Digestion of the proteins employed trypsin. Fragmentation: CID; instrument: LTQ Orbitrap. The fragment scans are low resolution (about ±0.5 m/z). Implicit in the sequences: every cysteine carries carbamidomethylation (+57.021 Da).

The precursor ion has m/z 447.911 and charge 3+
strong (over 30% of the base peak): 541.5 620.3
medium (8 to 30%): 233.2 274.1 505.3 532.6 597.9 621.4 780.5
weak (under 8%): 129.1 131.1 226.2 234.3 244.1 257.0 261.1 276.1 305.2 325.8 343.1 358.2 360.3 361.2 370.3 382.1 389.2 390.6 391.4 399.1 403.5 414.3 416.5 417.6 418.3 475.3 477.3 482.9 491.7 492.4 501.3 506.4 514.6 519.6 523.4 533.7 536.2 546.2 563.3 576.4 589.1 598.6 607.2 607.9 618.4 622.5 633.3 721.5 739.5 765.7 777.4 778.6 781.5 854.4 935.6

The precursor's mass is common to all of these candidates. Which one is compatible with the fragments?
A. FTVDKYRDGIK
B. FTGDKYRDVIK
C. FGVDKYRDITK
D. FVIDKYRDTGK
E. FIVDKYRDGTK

E, peptide FIVDKYRDGTK. Matched b and y ion counts: 3 for A, 4 for B, 6 for C, 10 for D and 12 for E.

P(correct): 99%
Fragment annotation: y9++ at 541.5; y9-H2O++ at 532.6; a2 at 233.2; y10++ at 597.9; y3 at 305.2; y8++ at 491.7; b8++ at 519.6; b2 at 261.1; y6 at 739.5; y8-H2O++ at 482.9